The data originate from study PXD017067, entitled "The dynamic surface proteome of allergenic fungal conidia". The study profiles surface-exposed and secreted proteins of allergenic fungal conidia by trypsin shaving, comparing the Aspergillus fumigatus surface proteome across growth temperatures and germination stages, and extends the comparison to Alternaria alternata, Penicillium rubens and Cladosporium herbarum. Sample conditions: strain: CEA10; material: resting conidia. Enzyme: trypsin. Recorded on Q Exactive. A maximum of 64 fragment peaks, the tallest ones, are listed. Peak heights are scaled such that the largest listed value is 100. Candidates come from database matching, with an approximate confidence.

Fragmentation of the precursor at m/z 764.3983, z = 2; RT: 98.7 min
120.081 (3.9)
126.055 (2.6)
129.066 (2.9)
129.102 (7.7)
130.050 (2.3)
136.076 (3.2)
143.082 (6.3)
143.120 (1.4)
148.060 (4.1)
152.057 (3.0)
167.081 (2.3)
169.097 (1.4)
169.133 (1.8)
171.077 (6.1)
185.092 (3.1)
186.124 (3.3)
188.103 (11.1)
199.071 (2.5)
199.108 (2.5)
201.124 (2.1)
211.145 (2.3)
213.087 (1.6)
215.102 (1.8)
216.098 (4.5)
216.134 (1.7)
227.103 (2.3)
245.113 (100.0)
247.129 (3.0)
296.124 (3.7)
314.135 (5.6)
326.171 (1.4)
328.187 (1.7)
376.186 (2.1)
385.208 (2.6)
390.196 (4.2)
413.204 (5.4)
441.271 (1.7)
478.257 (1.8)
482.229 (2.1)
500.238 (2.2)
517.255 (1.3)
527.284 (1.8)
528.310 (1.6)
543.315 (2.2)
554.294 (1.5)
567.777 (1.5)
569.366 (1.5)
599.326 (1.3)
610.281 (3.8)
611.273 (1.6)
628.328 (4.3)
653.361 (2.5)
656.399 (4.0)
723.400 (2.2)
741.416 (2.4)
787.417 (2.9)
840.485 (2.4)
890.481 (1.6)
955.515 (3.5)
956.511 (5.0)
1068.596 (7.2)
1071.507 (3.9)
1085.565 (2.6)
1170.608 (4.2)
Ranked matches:
1. NTPSEVSKIVDIPE: 65%
Observed mass: 1526.782 Da
Identified fragments:
- y2, 245.113
- a2, 188.103
- int. PSE, 314.135
- b8-H2O++, 413.204
- b9, 956.511
- b2, 216.098
- int. PSEVSK, 628.328
- b11, 1170.608
- y1, 148.060
- b6-H2O, 610.281
- b3-NH3, 296.124
- int. PS, 185.092
- int. TP, 199.108
- b2-NH3, 199.071
- int. PS-H2O, 167.081
- int. IP, 211.145
- y2-H2O, 227.103
- y1-H2O, 130.050
- int. PSEVS, 500.238
- int. VD, 215.102
- int. IVD, 328.187
- int. IVDI, 441.271
- int. SK, 216.134
- b6-NH3, 611.273
- int. DIP, 326.171
- y11-H2O++, 599.326